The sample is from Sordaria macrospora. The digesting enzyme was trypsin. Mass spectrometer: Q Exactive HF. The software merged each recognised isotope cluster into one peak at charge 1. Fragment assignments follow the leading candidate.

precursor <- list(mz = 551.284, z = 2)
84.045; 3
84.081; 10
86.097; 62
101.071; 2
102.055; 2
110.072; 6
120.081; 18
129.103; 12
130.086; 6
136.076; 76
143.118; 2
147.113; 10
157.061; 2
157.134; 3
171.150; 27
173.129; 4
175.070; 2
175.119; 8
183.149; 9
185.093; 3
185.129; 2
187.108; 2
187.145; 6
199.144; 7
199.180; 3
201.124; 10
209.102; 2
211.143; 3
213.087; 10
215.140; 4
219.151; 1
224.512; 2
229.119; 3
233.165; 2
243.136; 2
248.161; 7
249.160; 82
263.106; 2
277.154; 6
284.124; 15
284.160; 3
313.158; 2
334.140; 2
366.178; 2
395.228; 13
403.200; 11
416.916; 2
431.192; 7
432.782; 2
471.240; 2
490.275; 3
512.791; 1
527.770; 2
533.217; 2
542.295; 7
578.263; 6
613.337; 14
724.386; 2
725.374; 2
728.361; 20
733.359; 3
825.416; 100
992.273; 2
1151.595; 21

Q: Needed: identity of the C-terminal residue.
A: Lysine, K.

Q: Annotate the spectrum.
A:
147.113 → y1
248.161 → y2
395.228 → y3
542.295 → y4
613.337 → y5
728.361 → y6
825.416 → y7
277.154 → b2
129.103 → y1-H2O
130.086 → y1-NH3
249.160 → a2
183.149 → int(IP-CO)
185.093 → int(PD-CO)
211.143 → int(IP)
213.087 → int(PD)
284.124 → int(PDA)
334.140 → int(DAF)
431.192 → int(PDAF)
578.263 → int(PDAFF)
84.081 → immonium K-NH3
86.097 → immonium L/I
120.081 → immonium F
136.076 → immonium Y

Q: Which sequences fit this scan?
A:
* YIPDAFFTK (0.99)

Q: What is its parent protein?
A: Benzoate 4-monooxygenase bphA (SMACR_03160, A0A8S9A167), residues 249 to 257.

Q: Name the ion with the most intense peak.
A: The annotation at m/z 825.416 is y7, which stands for the last 7 residues (PDAFFTK), charge 1+.

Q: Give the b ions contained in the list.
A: b2.